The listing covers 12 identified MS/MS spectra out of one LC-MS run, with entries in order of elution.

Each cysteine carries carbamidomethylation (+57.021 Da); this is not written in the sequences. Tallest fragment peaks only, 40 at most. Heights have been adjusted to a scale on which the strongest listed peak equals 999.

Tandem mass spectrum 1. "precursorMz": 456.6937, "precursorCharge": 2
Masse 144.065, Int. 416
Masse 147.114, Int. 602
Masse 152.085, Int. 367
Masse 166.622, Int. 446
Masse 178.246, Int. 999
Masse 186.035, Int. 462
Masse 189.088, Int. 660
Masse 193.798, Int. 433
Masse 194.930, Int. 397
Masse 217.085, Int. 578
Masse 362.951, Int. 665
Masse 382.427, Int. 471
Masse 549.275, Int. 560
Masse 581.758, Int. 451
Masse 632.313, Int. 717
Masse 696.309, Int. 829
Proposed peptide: DTM[+15.9949]ECIK
Reliability: 0.98
Not ruled out: none close
Cleavages seen: 3 of 6
Taxon: Caenorhabditis elegans
Ion assignments:
Masse 144.065, Int. 416 ?
Masse 147.114, Int. 602 y_1+
Masse 152.085, Int. 367 ?
Masse 166.622, Int. 446 ?
Masse 178.246, Int. 999 ?
Masse 186.035, Int. 462 ?
Masse 189.088, Int. 660 a_2+
Masse 193.798, Int. 433 ?
Masse 194.930, Int. 397 ?
Masse 217.085, Int. 578 b_2+
Masse 362.951, Int. 665 ?
Masse 382.427, Int. 471 ?
Masse 549.275, Int. 560 y_4+
Masse 581.758, Int. 451 ?
Masse 632.313, Int. 717 ?
Masse 696.309, Int. 829 y_5+

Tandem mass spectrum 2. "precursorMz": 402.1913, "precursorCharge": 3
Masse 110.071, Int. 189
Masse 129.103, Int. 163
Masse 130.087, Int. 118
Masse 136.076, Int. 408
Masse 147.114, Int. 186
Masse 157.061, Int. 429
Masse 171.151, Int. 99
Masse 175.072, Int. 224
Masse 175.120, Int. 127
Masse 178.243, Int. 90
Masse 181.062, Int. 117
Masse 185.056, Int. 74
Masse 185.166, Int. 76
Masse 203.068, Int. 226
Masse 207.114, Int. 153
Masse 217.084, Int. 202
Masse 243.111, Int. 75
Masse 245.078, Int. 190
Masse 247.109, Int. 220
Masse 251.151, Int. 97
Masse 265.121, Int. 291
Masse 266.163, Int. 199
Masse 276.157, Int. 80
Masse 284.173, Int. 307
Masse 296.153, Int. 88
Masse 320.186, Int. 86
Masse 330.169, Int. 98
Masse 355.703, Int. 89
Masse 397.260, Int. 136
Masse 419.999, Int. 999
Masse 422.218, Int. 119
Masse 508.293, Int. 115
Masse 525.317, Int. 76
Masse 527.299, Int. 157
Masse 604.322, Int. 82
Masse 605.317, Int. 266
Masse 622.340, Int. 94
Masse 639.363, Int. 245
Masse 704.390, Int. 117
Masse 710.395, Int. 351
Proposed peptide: SDEYANQLHK
Reliability: 0.99
Not ruled out: none close
Cleavages seen: 7 of 9
Taxon: Caenorhabditis elegans
Ion assignments:
Masse 110.071, Int. 189 immonium H
Masse 129.103, Int. 163 y_1-H2O+
Masse 130.087, Int. 118 y_1-NH3+
Masse 136.076, Int. 408 immonium Y
Masse 147.114, Int. 186 y_1+
Masse 157.061, Int. 429 ?
Masse 171.151, Int. 99 ?
Masse 175.072, Int. 224 a_2+
Masse 175.120, Int. 127 ?
Masse 178.243, Int. 90 ?
Masse 181.062, Int. 117 ?
Masse 185.056, Int. 74 b_2-H2O+
Masse 185.166, Int. 76 ?
Masse 203.068, Int. 226 b_2+
Masse 207.114, Int. 153 ?
Masse 217.084, Int. 202 ?
Masse 243.111, Int. 75 ?
Masse 245.078, Int. 190 ?
Masse 247.109, Int. 220 ?
Masse 251.151, Int. 97 ?
Masse 265.121, Int. 291 ?
Masse 266.163, Int. 199 y_2-H2O+
Masse 276.157, Int. 80 ?
Masse 284.173, Int. 307 y_2+
Masse 296.153, Int. 88 ?
Masse 320.186, Int. 86 y_5++
Masse 330.169, Int. 98 ?
Masse 355.703, Int. 89 y_6++
Masse 397.260, Int. 136 y_3+
Masse 419.999, Int. 999 ?
Masse 422.218, Int. 119 ?
Masse 508.293, Int. 115 y_4-NH3+
Masse 525.317, Int. 76 y_4+
Masse 527.299, Int. 157 ?
Masse 604.322, Int. 82 ?
Masse 605.317, Int. 266 ?
Masse 622.340, Int. 94 y_5-NH3+
Masse 639.363, Int. 245 y_5+
Masse 704.390, Int. 117 ?
Masse 710.395, Int. 351 y_6+

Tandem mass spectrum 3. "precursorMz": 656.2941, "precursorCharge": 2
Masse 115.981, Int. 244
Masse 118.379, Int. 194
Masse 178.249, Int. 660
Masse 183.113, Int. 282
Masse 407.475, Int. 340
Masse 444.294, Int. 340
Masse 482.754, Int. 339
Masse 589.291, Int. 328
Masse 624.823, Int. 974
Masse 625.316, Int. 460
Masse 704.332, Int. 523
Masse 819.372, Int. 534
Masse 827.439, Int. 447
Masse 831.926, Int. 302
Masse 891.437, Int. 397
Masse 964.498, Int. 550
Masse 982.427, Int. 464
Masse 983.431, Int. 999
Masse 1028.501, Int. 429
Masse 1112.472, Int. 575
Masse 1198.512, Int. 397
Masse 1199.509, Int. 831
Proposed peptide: ISEYDDSQAQR
Reliability: 0.90
Not ruled out: none close
Cleavages seen: 4 of 10
Ion assignments:
Masse 115.981, Int. 244 ?
Masse 118.379, Int. 194 ?
Masse 178.249, Int. 660 ?
Masse 183.113, Int. 282 b_2-H2O+
Masse 407.475, Int. 340 ?
Masse 444.294, Int. 340 ?
Masse 482.754, Int. 339 ?
Masse 589.291, Int. 328 ?
Masse 624.823, Int. 974 ?
Masse 625.316, Int. 460 ?
Masse 704.332, Int. 523 y_6+
Masse 819.372, Int. 534 y_7+
Masse 827.439, Int. 447 ?
Masse 831.926, Int. 302 ?
Masse 891.437, Int. 397 ?
Masse 964.498, Int. 550 ?
Masse 982.427, Int. 464 y_8+
Masse 983.431, Int. 999 ?
Masse 1028.501, Int. 429 ?
Masse 1112.472, Int. 575 ?
Masse 1198.512, Int. 397 y_10+
Masse 1199.509, Int. 831 ?

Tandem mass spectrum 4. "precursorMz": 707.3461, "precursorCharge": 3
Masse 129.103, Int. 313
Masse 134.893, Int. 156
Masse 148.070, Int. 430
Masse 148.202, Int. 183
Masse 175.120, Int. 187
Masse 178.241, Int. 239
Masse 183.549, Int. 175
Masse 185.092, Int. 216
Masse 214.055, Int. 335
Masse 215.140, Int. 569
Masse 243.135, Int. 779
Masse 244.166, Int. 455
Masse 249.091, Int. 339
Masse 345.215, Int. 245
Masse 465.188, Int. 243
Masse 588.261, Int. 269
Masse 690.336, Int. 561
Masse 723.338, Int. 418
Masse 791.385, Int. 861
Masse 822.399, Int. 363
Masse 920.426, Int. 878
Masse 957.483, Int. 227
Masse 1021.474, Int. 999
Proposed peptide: LEIEKDTAGAATETDETTPK
Reliability: 0.90
Not ruled out: none close
Cleavages seen: 8 of 19
Taxon: Caenorhabditis elegans
Ion assignments:
Masse 129.103, Int. 313 y_1-H2O+
Masse 134.893, Int. 156 ?
Masse 148.070, Int. 430 ?
Masse 148.202, Int. 183 ?
Masse 175.120, Int. 187 ?
Masse 178.241, Int. 239 ?
Masse 183.549, Int. 175 ?
Masse 185.092, Int. 216 ?
Masse 214.055, Int. 335 ?
Masse 215.140, Int. 569 a_2+
Masse 243.135, Int. 779 b_2+
Masse 244.166, Int. 455 y_2+
Masse 249.091, Int. 339 ?
Masse 345.215, Int. 245 y_3+
Masse 465.188, Int. 243 ?
Masse 588.261, Int. 269 ?
Masse 690.336, Int. 561 y_6+
Masse 723.338, Int. 418 ?
Masse 791.385, Int. 861 y_7+
Masse 822.399, Int. 363 ?
Masse 920.426, Int. 878 y_8+
Masse 957.483, Int. 227 b_9+
Masse 1021.474, Int. 999 y_9+

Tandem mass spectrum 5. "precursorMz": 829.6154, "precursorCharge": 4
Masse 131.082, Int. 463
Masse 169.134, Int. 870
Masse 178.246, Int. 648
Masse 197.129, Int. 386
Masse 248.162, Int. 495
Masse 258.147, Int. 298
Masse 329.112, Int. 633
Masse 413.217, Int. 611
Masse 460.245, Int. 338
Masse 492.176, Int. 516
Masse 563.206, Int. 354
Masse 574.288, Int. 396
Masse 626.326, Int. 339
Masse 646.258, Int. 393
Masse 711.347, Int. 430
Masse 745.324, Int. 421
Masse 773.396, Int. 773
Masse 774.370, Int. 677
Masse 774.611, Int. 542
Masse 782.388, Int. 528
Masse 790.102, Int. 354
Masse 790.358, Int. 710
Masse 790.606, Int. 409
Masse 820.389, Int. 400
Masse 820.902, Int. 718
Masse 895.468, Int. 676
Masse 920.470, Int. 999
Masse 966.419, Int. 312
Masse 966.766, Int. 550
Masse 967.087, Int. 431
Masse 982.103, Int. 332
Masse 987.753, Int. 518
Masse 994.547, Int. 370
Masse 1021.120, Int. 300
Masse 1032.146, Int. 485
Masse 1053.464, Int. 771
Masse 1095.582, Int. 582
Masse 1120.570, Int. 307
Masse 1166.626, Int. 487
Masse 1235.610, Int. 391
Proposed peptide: SAPVDEM[+15.9949]NQDQKDM[+15.9949]ESDKDSLFFNVHEK
Reliability: 0.90
Not ruled out: none close
Cleavages seen: 8 of 27
Taxon: Caenorhabditis elegans
Ion assignments:
Masse 131.082, Int. 463 a_2+
Masse 169.134, Int. 870 ?
Masse 178.246, Int. 648 ?
Masse 197.129, Int. 386 ?
Masse 248.162, Int. 495 ?
Masse 258.147, Int. 298 y_2-H2O+
Masse 329.112, Int. 633 ?
Masse 413.217, Int. 611 y_3+
Masse 460.245, Int. 338 ?
Masse 492.176, Int. 516 ?
Masse 563.206, Int. 354 ?
Masse 574.288, Int. 396 ?
Masse 626.326, Int. 339 y_5+
Masse 646.258, Int. 393 ?
Masse 711.347, Int. 430 ?
Masse 745.324, Int. 421 ?
Masse 773.396, Int. 773 y_6+
Masse 774.370, Int. 677 y_13-H2O++
Masse 774.611, Int. 542 ?
Masse 782.388, Int. 528 ?
Masse 790.102, Int. 354 y_26++++
Masse 790.358, Int. 710 y_26++++ isotope
Masse 790.606, Int. 409 y_26++++ 2nd isotope
Masse 820.389, Int. 400 ?
Masse 820.902, Int. 718 ?
Masse 895.468, Int. 676 ?
Masse 920.470, Int. 999 y_7+
Masse 966.419, Int. 312 ?
Masse 966.766, Int. 550 ?
Masse 967.087, Int. 431 ?
Masse 982.103, Int. 332 ?
Masse 987.753, Int. 518 y_24+++
Masse 994.547, Int. 370 ?
Masse 1021.120, Int. 300 ?
Masse 1032.146, Int. 485 ?
Masse 1053.464, Int. 771 ?
Masse 1095.582, Int. 582 ?
Masse 1120.570, Int. 307 y_9+
Masse 1166.626, Int. 487 ?
Masse 1235.610, Int. 391 y_10+

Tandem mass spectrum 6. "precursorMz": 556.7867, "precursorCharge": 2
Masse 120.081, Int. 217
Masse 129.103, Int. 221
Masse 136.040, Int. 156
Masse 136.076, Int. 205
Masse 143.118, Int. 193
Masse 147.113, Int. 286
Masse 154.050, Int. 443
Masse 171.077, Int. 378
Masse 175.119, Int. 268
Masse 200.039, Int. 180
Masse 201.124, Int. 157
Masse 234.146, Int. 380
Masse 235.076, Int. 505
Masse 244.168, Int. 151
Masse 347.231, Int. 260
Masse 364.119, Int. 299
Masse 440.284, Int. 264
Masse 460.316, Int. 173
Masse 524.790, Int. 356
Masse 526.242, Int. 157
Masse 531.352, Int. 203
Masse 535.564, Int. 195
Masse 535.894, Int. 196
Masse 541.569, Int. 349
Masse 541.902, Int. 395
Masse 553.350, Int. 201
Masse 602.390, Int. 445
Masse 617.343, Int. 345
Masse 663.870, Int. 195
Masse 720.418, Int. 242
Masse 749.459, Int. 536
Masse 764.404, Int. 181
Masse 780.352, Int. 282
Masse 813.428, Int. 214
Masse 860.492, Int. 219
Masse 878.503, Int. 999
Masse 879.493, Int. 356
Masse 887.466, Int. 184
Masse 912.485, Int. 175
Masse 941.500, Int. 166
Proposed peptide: SM[+15.9949]EFAALLSK
Reliability: 0.99
Not ruled out: none close
Cleavages seen: 8 of 9
Taxon: Caenorhabditis elegans
Ion assignments:
Masse 120.081, Int. 217 immonium F
Masse 129.103, Int. 221 y_1-H2O+
Masse 136.040, Int. 156 ?
Masse 136.076, Int. 205 ?
Masse 143.118, Int. 193 ?
Masse 147.113, Int. 286 y_1+
Masse 154.050, Int. 443 ?
Masse 171.077, Int. 378 b_2-CH4SO+
Masse 175.119, Int. 268 ?
Masse 200.039, Int. 180 ?
Masse 201.124, Int. 157 ?
Masse 234.146, Int. 380 y_2+
Masse 235.076, Int. 505 b_2+
Masse 244.168, Int. 151 ?
Masse 347.231, Int. 260 y_3+
Masse 364.119, Int. 299 b_3+
Masse 440.284, Int. 264 ?
Masse 460.316, Int. 173 y_4+
Masse 524.790, Int. 356 precursor-CH4SO++
Masse 526.242, Int. 157 ?
Masse 531.352, Int. 203 y_5+
Masse 535.564, Int. 195 ?
Masse 535.894, Int. 196 ?
Masse 541.569, Int. 349 ?
Masse 541.902, Int. 395 ?
Masse 553.350, Int. 201 ?
Masse 602.390, Int. 445 y_6+
Masse 617.343, Int. 345 ?
Masse 663.870, Int. 195 ?
Masse 720.418, Int. 242 ?
Masse 749.459, Int. 536 y_7+
Masse 764.404, Int. 181 ?
Masse 780.352, Int. 282 ?
Masse 813.428, Int. 214 ?
Masse 860.492, Int. 219 y_8-H2O+
Masse 878.503, Int. 999 y_8+
Masse 879.493, Int. 356 ?
Masse 887.466, Int. 184 ?
Masse 912.485, Int. 175 ?
Masse 941.500, Int. 166 ?

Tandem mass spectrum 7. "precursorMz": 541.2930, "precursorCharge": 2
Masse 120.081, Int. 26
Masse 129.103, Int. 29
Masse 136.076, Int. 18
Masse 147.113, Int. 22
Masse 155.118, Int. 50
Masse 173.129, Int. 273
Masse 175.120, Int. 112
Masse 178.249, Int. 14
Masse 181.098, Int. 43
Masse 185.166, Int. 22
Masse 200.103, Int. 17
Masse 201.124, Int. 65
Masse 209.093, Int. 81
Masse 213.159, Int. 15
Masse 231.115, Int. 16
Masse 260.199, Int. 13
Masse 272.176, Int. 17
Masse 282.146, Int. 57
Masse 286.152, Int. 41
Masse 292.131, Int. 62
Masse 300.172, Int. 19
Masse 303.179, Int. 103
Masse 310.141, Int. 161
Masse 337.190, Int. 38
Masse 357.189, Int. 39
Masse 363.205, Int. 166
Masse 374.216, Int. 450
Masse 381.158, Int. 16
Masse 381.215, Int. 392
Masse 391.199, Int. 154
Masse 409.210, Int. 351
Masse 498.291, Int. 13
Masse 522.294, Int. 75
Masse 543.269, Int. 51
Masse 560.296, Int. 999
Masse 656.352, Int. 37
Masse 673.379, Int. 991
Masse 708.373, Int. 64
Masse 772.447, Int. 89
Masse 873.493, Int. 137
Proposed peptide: [-17.0265]-QPTVLWAQR
Reliability: 0.99
Not ruled out: none close
Cleavages seen: 7 of 8
Taxon: Caenorhabditis elegans
Ion assignments:
Masse 120.081, Int. 26 ?
Masse 129.103, Int. 29 ?
Masse 136.076, Int. 18 ?
Masse 147.113, Int. 22 ?
Masse 155.118, Int. 50 ?
Masse 173.129, Int. 273 TV-CO internal
Masse 175.120, Int. 112 y_1+
Masse 178.249, Int. 14 ?
Masse 181.098, Int. 43 a_2+
Masse 185.166, Int. 22 VL-CO internal
Masse 200.103, Int. 17 AQ internal
Masse 201.124, Int. 65 TV internal
Masse 209.093, Int. 81 b_2+
Masse 213.159, Int. 15 VL internal
Masse 231.115, Int. 16 ?
Masse 260.199, Int. 13 ?
Masse 272.176, Int. 17 LW-CO internal
Masse 282.146, Int. 57 a_3+
Masse 286.152, Int. 41 y_2-NH3+
Masse 292.131, Int. 62 b_3-H2O+
Masse 300.172, Int. 19 LW internal
Masse 303.179, Int. 103 y_2+
Masse 310.141, Int. 161 b_3+
Masse 337.190, Int. 38 y_5++
Masse 357.189, Int. 39 y_3-NH3+
Masse 363.205, Int. 166 ?
Masse 374.216, Int. 450 y_3+
Masse 381.158, Int. 16 ?
Masse 381.215, Int. 392 a_4+
Masse 391.199, Int. 154 b_4-H2O+
Masse 409.210, Int. 351 b_4+
Masse 498.291, Int. 13 ?
Masse 522.294, Int. 75 b_5+
Masse 543.269, Int. 51 y_4-NH3+
Masse 560.296, Int. 999 y_4+
Masse 656.352, Int. 37 y_5-NH3+
Masse 673.379, Int. 991 y_5+
Masse 708.373, Int. 64 b_6+
Masse 772.447, Int. 89 y_6+
Masse 873.493, Int. 137 y_7+

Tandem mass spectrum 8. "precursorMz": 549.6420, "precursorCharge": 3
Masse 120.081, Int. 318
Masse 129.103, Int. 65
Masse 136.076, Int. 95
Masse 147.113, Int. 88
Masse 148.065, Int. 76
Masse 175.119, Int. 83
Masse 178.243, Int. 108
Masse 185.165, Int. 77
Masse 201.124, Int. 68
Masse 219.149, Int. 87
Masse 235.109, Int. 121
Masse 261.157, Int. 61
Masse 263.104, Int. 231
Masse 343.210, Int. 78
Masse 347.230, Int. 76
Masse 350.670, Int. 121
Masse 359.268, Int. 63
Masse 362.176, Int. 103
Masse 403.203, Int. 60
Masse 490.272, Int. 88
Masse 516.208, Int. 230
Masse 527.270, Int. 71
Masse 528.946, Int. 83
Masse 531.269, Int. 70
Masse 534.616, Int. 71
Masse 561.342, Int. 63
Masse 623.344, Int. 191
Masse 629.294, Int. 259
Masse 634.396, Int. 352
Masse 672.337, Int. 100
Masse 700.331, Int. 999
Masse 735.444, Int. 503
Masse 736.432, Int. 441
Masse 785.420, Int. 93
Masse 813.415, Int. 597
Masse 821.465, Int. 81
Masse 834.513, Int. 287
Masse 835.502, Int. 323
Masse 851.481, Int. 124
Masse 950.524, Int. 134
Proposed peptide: REDDIAIVTGAFLVK
Reliability: 0.99
Not ruled out: none close
Cleavages seen: 8 of 14
Taxon: Caenorhabditis elegans
Ion assignments:
Masse 120.081, Int. 318 immonium F
Masse 129.103, Int. 65 y_1-H2O+
Masse 136.076, Int. 95 ?
Masse 147.113, Int. 88 y_1+
Masse 148.065, Int. 76 ?
Masse 175.119, Int. 83 ?
Masse 178.243, Int. 108 ?
Masse 185.165, Int. 77 ?
Masse 201.124, Int. 68 VT internal
Masse 219.149, Int. 87 ?
Masse 235.109, Int. 121 ?
Masse 261.157, Int. 61 ?
Masse 263.104, Int. 231 ?
Masse 343.210, Int. 78 ?
Masse 347.230, Int. 76 ?
Masse 350.670, Int. 121 b_6++
Masse 359.268, Int. 63 y_3+
Masse 362.176, Int. 103 ?
Masse 403.203, Int. 60 ?
Masse 490.272, Int. 88 ?
Masse 516.208, Int. 230 b_4+
Masse 527.270, Int. 71 b_10-NH3++
Masse 528.946, Int. 83 ?
Masse 531.269, Int. 70 ?
Masse 534.616, Int. 71 ?
Masse 561.342, Int. 63 ?
Masse 623.344, Int. 191 ?
Masse 629.294, Int. 259 b_5+
Masse 634.396, Int. 352 y_6+
Masse 672.337, Int. 100 a_6+
Masse 700.331, Int. 999 b_6+
Masse 735.444, Int. 503 y_7+
Masse 736.432, Int. 441 ?
Masse 785.420, Int. 93 a_7+
Masse 813.415, Int. 597 b_7+
Masse 821.465, Int. 81 ?
Masse 834.513, Int. 287 y_8+
Masse 835.502, Int. 323 ?
Masse 851.481, Int. 124 ?
Masse 950.524, Int. 134 ?

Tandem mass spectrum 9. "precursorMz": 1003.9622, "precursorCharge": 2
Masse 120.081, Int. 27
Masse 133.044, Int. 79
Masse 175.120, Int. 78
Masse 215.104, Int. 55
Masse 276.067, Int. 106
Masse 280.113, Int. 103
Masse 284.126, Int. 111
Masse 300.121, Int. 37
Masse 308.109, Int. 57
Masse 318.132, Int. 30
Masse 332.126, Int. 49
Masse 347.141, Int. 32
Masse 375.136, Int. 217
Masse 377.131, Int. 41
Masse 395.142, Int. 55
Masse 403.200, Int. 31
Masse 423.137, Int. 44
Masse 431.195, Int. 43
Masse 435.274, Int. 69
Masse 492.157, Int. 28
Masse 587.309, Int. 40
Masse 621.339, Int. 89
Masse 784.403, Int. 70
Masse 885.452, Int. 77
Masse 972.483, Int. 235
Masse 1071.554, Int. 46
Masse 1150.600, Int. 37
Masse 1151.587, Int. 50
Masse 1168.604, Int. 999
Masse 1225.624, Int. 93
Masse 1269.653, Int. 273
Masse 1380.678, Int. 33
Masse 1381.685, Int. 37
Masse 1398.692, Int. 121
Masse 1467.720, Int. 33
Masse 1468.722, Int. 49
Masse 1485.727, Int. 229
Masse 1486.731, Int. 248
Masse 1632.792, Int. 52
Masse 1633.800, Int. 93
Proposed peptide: VDCFSETPVSTYGEFLR
Reliability: 0.99
Not ruled out: none close
Cleavages seen: 13 of 16
Taxon: Caenorhabditis elegans
Ion assignments:
Masse 120.081, Int. 27 immonium F
Masse 133.044, Int. 79 immonium C(cam)
Masse 175.120, Int. 78 y_1+
Masse 215.104, Int. 55 b_2+
Masse 276.067, Int. 106 DC internal
Masse 280.113, Int. 103 CF-CO internal
Masse 284.126, Int. 111 ?
Masse 300.121, Int. 37 SET-H2O internal
Masse 308.109, Int. 57 CF internal
Masse 318.132, Int. 30 SET internal
Masse 332.126, Int. 49 ?
Masse 347.141, Int. 32 a_3+
Masse 375.136, Int. 217 b_3+
Masse 377.131, Int. 41 CFS-H2O internal
Masse 395.142, Int. 55 CFS internal
Masse 403.200, Int. 31 ?
Masse 423.137, Int. 44 DCF internal
Masse 431.195, Int. 43 ?
Masse 435.274, Int. 69 y_3+
Masse 492.157, Int. 28 ?
Masse 587.309, Int. 40 ?
Masse 621.339, Int. 89 y_5+
Masse 784.403, Int. 70 y_6+
Masse 885.452, Int. 77 y_7+
Masse 972.483, Int. 235 y_8+
Masse 1071.554, Int. 46 y_9+
Masse 1150.600, Int. 37 y_10-H2O+
Masse 1151.587, Int. 50 y_10-NH3+
Masse 1168.604, Int. 999 y_10+
Masse 1225.624, Int. 93 ?
Masse 1269.653, Int. 273 y_11+
Masse 1380.678, Int. 33 y_12-H2O+
Masse 1381.685, Int. 37 y_12-H2O+ isotope
Masse 1398.692, Int. 121 y_12+
Masse 1467.720, Int. 33 y_13-H2O+
Masse 1468.722, Int. 49 y_13-H2O+ isotope
Masse 1485.727, Int. 229 y_13+
Masse 1486.731, Int. 248 y_13+ isotope
Masse 1632.792, Int. 52 y_14+
Masse 1633.800, Int. 93 y_14+ isotope

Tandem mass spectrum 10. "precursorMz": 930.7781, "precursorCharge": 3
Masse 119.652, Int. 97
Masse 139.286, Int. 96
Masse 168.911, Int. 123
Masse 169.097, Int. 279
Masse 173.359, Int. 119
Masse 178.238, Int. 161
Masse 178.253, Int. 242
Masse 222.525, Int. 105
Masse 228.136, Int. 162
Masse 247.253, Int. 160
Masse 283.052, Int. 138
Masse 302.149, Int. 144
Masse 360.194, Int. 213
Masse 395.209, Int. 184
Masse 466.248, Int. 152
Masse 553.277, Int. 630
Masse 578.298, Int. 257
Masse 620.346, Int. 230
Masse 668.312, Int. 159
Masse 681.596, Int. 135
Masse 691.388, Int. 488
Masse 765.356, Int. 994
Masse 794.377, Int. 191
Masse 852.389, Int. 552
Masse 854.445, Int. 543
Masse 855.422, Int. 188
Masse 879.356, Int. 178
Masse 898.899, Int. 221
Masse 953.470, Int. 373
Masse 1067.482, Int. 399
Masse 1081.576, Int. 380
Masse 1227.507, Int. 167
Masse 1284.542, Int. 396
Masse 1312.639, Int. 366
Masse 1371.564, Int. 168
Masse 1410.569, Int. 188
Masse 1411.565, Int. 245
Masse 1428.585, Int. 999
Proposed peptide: APVYFIYVQPAIGSGCNTSPDSAGYR
Reliability: 0.99
Not ruled out: none close
Cleavages seen: 16 of 25
Taxon: Caenorhabditis elegans
Ion assignments:
Masse 119.652, Int. 97 ?
Masse 139.286, Int. 96 ?
Masse 168.911, Int. 123 ?
Masse 169.097, Int. 279 b_2+
Masse 173.359, Int. 119 ?
Masse 178.238, Int. 161 ?
Masse 178.253, Int. 242 ?
Masse 222.525, Int. 105 ?
Masse 228.136, Int. 162 VQ internal
Masse 247.253, Int. 160 ?
Masse 283.052, Int. 138 ?
Masse 302.149, Int. 144 ?
Masse 360.194, Int. 213 PVY internal
Masse 395.209, Int. 184 y_3+
Masse 466.248, Int. 152 y_4+
Masse 553.277, Int. 630 y_5+
Masse 578.298, Int. 257 b_5+
Masse 620.346, Int. 230 PVYFI internal
Masse 668.312, Int. 159 y_6+
Masse 681.596, Int. 135 ?
Masse 691.388, Int. 488 b_6+
Masse 765.356, Int. 994 y_7+
Masse 794.377, Int. 191 ?
Masse 852.389, Int. 552 y_8+
Masse 854.445, Int. 543 b_7+
Masse 855.422, Int. 188 ?
Masse 879.356, Int. 178 ?
Masse 898.899, Int. 221 ?
Masse 953.470, Int. 373 ?
Masse 1067.482, Int. 399 y_10+
Masse 1081.576, Int. 380 b_9+
Masse 1227.507, Int. 167 y_11+
Masse 1284.542, Int. 396 y_12+
Masse 1312.639, Int. 366 ?
Masse 1371.564, Int. 168 y_13+
Masse 1410.569, Int. 188 y_14-H2O+
Masse 1411.565, Int. 245 y_14-NH3+
Masse 1428.585, Int. 999 y_14+

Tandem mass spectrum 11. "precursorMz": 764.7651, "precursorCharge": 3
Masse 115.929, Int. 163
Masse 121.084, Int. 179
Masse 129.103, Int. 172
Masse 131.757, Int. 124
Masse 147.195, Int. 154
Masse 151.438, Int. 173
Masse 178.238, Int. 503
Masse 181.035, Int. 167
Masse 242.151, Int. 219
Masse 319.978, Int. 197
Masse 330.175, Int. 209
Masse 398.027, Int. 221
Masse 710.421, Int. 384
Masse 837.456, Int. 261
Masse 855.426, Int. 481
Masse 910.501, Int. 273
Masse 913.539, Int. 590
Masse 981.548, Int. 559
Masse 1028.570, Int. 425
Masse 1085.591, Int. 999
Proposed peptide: LQLQQVEAALLGDPTNVELLK
Reliability: 0.90
Not ruled out: none close
Cleavages seen: 7 of 20
Taxon: Caenorhabditis elegans
Ion assignments:
Masse 115.929, Int. 163 ?
Masse 121.084, Int. 179 ?
Masse 129.103, Int. 172 y_1-H2O+
Masse 131.757, Int. 124 ?
Masse 147.195, Int. 154 ?
Masse 151.438, Int. 173 ?
Masse 178.238, Int. 503 ?
Masse 181.035, Int. 167 ?
Masse 242.151, Int. 219 b_2+
Masse 319.978, Int. 197 ?
Masse 330.175, Int. 209 ?
Masse 398.027, Int. 221 ?
Masse 710.421, Int. 384 b_6+
Masse 837.456, Int. 261 ?
Masse 855.426, Int. 481 ?
Masse 910.501, Int. 273 b_8+
Masse 913.539, Int. 590 y_8+
Masse 981.548, Int. 559 b_9+
Masse 1028.570, Int. 425 y_9+
Masse 1085.591, Int. 999 y_10+

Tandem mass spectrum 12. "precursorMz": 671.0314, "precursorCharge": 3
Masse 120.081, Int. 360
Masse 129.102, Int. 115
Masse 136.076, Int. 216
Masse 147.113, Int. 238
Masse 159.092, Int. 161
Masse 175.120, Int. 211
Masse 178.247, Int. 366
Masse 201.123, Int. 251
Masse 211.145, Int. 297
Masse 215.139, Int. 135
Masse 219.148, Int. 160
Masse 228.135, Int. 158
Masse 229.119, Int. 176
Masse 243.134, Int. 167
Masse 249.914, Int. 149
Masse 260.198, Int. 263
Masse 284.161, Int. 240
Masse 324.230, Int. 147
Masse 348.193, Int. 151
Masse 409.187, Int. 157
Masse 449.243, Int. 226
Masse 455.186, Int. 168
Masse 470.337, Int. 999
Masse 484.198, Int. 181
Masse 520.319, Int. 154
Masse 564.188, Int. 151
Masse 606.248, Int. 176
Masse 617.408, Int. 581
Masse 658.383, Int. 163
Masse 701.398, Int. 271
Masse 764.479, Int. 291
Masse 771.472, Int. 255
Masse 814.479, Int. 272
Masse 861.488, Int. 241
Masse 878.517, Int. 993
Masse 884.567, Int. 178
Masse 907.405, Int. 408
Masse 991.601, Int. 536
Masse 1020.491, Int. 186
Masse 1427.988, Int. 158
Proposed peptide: TSIFVEDDIINFFPIIK
Reliability: 0.99
Not ruled out: none close
Cleavages seen: 9 of 16
Taxon: Caenorhabditis elegans
Ion assignments:
Masse 120.081, Int. 360 immonium F
Masse 129.102, Int. 115 y_1-H2O+
Masse 136.076, Int. 216 ?
Masse 147.113, Int. 238 y_1+
Masse 159.092, Int. 161 ?
Masse 175.120, Int. 211 ?
Masse 178.247, Int. 366 ?
Masse 201.123, Int. 251 SI internal
Masse 211.145, Int. 297 PI internal
Masse 215.139, Int. 135 ?
Masse 219.148, Int. 160 ?
Masse 228.135, Int. 158 IN internal
Masse 229.119, Int. 176 VE internal
Masse 243.134, Int. 167 ?
Masse 249.914, Int. 149 ?
Masse 260.198, Int. 263 y_2+
Masse 284.161, Int. 240 b_3-H2O+
Masse 324.230, Int. 147 PII internal
Masse 348.193, Int. 151 SIF internal
Masse 409.187, Int. 157 NFF internal
Masse 449.243, Int. 226 b_4+
Masse 455.186, Int. 168 ?
Masse 470.337, Int. 999 y_4+
Masse 484.198, Int. 181 ?
Masse 520.319, Int. 154 ?
Masse 564.188, Int. 151 ?
Masse 606.248, Int. 176 ?
Masse 617.408, Int. 581 y_5+
Masse 658.383, Int. 163 ?
Masse 701.398, Int. 271 ?
Masse 764.479, Int. 291 y_6+
Masse 771.472, Int. 255 ?
Masse 814.479, Int. 272 ?
Masse 861.488, Int. 241 y_7-NH3+
Masse 878.517, Int. 993 y_7+
Masse 884.567, Int. 178 ?
Masse 907.405, Int. 408 b_8+
Masse 991.601, Int. 536 y_8+
Masse 1020.491, Int. 186 b_9+
Masse 1427.988, Int. 158 ?

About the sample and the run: The analysed material came from Caenorhabditis elegans. About 1,500 worms per replicate were lysed with SDS/guanidinium buffer, sonicated with glass beads, reduced, alkylated and digested by SP3. Label-free DDA HCD nanoLC-MS/MS used a 2 h gradient on a 50 cm C18 column with an Orbitrap Fusion Lumos. Recorded for this sample: material: whole body; genotype: wild type; treatment: Pseudomonas lurida MYb11; time: 12 h post L4 (young adult); medium: peptone-free medium plates. The protease used was trypsin. Setup: Orbitrap Fusion Lumos, HCD.